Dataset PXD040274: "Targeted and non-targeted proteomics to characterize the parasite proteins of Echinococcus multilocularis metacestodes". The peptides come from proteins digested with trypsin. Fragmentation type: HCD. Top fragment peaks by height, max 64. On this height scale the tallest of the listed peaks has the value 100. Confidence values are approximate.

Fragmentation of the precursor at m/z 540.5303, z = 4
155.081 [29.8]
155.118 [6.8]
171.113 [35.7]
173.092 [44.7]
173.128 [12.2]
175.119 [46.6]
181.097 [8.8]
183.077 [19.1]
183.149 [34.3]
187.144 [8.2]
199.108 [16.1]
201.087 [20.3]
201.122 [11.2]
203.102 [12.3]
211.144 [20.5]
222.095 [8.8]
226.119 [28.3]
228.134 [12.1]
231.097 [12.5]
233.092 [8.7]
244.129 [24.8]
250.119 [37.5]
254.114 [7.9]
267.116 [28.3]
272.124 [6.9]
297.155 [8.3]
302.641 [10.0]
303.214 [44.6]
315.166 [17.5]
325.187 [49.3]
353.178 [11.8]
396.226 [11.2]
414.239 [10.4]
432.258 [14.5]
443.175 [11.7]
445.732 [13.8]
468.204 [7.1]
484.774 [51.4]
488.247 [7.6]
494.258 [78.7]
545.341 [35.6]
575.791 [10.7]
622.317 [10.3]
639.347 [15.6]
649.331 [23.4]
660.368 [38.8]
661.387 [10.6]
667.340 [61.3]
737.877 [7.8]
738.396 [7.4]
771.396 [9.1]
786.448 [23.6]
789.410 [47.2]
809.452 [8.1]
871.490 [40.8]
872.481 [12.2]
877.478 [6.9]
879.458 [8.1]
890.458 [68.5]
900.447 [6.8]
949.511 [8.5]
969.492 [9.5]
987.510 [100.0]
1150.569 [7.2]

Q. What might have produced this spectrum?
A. EAAVDKAPLNYPTEDLEKR
Assignment confidence: near certain, 99%

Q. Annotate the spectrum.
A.
mz,ion
171.113,int AV
173.092,a2
175.119,y1
181.097,int PT-H2O
183.077,b2-H2O
183.149,int PL-CO
199.108,int PT
201.087,b2
203.102,int TE-CO
211.144,int PL
228.134,int LN
231.097,int TE
244.129,a3
254.114,b3-H2O
272.124,b3
303.214,y2
315.166,int DKA
325.187,int PLN
353.178,b4-H2O
396.226,int APLN
432.258,y3
443.175,int PTED
445.732,y7++
468.204,b5-H2O
488.247,int PLNY
494.258,y8++
545.341,y4
575.791,y9++
660.368,y5
667.340,b7-H2O
737.877,y12++
771.396,y6-H2O
789.410,y6
877.478,b9-H2O
890.458,y7
969.492,y8-H2O
987.510,y8
1150.569,y9

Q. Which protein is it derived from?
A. Hydroxymethylglutaryl-CoA synthase (EmuJ_000283100, A0A068XUR4), residues 448 to 466.

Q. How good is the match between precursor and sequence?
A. The deviation from the calculated m/z of 540.5299 is +0.7 ppm.

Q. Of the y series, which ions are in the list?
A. y1, y2, y3, y4, y5, y6, y7, y8, y9 and y12.